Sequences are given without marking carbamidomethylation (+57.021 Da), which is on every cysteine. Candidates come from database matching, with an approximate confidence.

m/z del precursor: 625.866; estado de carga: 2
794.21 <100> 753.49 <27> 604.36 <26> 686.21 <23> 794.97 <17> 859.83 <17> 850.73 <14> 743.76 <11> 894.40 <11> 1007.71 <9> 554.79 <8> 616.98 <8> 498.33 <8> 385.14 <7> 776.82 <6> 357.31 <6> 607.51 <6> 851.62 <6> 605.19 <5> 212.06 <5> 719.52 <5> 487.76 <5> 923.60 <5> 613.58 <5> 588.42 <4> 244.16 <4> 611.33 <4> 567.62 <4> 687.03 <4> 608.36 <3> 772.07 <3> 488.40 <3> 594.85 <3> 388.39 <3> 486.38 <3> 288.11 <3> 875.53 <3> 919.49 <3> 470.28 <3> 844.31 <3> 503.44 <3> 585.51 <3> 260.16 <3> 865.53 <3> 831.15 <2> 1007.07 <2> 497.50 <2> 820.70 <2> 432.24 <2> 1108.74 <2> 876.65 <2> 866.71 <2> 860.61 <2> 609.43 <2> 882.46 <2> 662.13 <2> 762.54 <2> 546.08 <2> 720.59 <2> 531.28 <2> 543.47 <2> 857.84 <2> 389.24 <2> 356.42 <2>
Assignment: (+43.01)-VGQGLPLWLPK, 90%
Modified residues: carbamylation on the N-terminus
Chemical formula: C60H95N15O14
Calculated mass: 1249.7183 Da
Share of listed intensity explained: 21%
Bonds covered: 6 of 10
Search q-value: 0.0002
Protein's organism: Bacillus subtilis
Order taken from the database: G2-Q3, P6-W8, P10-K11
Marked peaks:
- y6, 753.49
- b8, 894.40
- b9, 1007.71
- y10^2, 554.79
- parent-18^2, 616.98
- b5, 498.33
- b4, 385.14
- y8, 923.60
- y2, 244.16
- a5, 470.28
- y10, 1108.74

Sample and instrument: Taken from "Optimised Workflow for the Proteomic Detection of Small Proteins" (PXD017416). The sample originates from Bacillus subtilis subsp. subtilis str. 168. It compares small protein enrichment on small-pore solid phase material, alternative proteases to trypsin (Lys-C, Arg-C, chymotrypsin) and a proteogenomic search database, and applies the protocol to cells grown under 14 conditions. Experimental condition: strain: 168 trp+; material: cells; extract: Lys-C digest; method: LTQ Orbitrap Elite, CID. Proteolysis was carried out with trypsin. MS2 fragmentation method: CID. Fragment tolerance: 0.5 m/z.